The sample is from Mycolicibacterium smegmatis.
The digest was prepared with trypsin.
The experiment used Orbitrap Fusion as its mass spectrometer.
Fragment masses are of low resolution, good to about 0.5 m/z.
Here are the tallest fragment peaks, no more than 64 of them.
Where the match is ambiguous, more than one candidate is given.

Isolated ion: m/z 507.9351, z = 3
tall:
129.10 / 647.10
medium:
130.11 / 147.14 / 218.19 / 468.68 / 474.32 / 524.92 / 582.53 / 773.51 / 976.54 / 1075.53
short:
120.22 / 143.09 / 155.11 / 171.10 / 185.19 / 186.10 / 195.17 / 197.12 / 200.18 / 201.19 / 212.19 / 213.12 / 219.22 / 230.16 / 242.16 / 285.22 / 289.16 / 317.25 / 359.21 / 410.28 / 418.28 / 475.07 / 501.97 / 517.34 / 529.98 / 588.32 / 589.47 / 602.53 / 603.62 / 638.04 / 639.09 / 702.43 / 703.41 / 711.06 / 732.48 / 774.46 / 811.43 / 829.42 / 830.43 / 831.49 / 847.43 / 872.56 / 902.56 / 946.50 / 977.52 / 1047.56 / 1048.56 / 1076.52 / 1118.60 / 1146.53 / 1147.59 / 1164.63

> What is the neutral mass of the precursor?
The m/z less the proton mass (1.00728), all multiplied by 3, is 1520.783 Da.

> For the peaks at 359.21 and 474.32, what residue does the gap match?
The difference is 115.11, which corresponds to aspartate (D), residue mass 115.03.

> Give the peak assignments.
- Imm-F, 120.22
- y1-H2O, 129.10
- y1, 147.14
- y2-H2O, 200.18
- b2-H2O, 212.19
- y2, 218.19
- b2, 230.16
- y3, 317.25
- b3, 359.21
- b4, 474.32
- y9++, 524.92
- b9++, 529.98
- y10++, 582.53
- y11++, 647.10
- y12++, 711.06

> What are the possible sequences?
TKEDLGREEFVAK, 99%

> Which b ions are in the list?
b2, b3, b4 and b9.